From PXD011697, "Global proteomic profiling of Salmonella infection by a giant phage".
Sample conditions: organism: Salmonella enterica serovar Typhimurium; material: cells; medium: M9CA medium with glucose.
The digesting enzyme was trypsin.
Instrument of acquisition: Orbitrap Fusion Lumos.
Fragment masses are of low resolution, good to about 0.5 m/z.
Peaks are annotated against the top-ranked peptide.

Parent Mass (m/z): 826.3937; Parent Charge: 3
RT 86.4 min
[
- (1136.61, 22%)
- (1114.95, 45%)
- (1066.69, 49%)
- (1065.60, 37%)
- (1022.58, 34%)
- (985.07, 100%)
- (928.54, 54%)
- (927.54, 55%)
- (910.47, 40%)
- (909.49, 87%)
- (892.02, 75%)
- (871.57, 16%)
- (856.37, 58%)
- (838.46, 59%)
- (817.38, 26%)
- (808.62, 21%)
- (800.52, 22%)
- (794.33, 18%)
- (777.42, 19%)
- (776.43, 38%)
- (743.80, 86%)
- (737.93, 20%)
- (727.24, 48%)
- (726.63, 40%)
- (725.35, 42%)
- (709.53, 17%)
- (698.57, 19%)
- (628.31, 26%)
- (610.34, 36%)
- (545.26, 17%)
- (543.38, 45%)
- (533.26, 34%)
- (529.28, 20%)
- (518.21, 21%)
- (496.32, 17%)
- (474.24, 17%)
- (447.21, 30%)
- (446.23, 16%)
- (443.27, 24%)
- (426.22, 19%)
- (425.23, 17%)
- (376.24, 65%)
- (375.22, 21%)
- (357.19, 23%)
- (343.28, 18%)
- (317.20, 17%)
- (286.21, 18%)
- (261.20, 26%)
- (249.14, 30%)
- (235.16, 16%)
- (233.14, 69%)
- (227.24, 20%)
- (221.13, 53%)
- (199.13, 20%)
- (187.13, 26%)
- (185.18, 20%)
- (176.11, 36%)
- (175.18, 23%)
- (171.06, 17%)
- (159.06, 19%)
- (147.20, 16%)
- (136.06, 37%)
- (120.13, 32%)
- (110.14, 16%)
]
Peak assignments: [(175.18, "y1"), (317.20, "y3"), (159.06, "y3(2+)"), (543.38, "y5"), (800.52, "y8"), (871.57, "y9"), (1065.60, "y11"), (533.26, "y11(2+)"), (1136.61, "y12"), (698.57, "y14(2+)"), (727.24, "y15(2+)"), (776.43, "y16(2+)"), (518.21, "y16(3+)"), (856.37, "y17(2+)"), (892.02, "y18(2+)"), (927.54, "y19(2+)"), (985.07, "y20(2+)"), (1066.69, "y21(2+)"), (1114.95, "y22(2+)"), (743.80, "y22(3+)"), (249.14, "b2"), (221.13, "a2"), (110.14, "immonium H"), (120.13, "immonium F"), (136.06, "immonium Y")]
Sequence: FTPYDAAC(+57.02)VGC(+57.02)VAHGAAADLLAAR (almost certain)
Chemical formula: C107H165N31O33S2
Backbone bonds with an ion: 16 of 23
Stretches of unproven order: F1-T2, C11-V12, H14-G15, A17-D19